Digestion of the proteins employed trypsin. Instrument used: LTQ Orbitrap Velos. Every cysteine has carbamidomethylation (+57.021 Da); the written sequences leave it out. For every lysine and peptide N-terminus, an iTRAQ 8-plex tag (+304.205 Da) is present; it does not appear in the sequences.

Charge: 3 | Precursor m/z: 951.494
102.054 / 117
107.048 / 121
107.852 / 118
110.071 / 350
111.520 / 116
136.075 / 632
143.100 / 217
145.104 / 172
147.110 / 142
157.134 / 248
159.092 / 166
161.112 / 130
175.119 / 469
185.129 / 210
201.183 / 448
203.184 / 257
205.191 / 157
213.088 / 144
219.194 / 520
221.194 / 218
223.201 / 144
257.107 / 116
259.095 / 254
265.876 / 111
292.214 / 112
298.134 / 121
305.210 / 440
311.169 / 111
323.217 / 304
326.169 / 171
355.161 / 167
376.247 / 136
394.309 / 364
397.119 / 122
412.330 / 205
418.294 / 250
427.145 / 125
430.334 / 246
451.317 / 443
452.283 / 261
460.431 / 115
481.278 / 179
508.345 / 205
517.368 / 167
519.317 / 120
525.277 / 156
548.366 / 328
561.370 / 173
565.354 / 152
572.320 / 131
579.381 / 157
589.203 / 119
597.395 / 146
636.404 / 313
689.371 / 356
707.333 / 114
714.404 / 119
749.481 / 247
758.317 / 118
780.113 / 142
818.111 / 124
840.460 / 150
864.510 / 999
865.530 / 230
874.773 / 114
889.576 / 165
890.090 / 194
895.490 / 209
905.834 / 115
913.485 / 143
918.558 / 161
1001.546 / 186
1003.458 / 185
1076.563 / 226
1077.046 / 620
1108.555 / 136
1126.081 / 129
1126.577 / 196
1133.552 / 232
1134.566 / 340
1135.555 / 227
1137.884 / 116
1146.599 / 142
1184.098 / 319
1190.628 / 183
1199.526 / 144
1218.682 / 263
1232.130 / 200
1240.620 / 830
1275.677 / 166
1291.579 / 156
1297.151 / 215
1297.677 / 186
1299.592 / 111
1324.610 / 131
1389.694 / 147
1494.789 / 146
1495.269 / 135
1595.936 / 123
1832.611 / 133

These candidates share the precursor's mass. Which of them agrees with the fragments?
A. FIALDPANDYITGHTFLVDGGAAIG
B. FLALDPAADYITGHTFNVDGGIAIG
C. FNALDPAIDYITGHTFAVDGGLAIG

B fits best.

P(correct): 0.99
Peak annotations:
mz,ion
864.51,b(5)
1240.62,b(21)(2+)
136.08,immonium Y
305.21,intact tag
110.07,immonium H
636.40,b(3)
1218.68,b(9)
452.28,b(1)
749.48,b(4)
1135.56,y(23)-H2O(2+)
1076.56,b(17)(2+)
1297.15,b(22)(2+)
895.49,b(14)(2+)
1232.13,b(21)-NH3(2+)
1126.58,b(18)(2+) 13C
326.17,internal LDP
355.16,internal DPAA
565.35,b(2)
1494.79,b(11)
1126.08,b(18)(2+)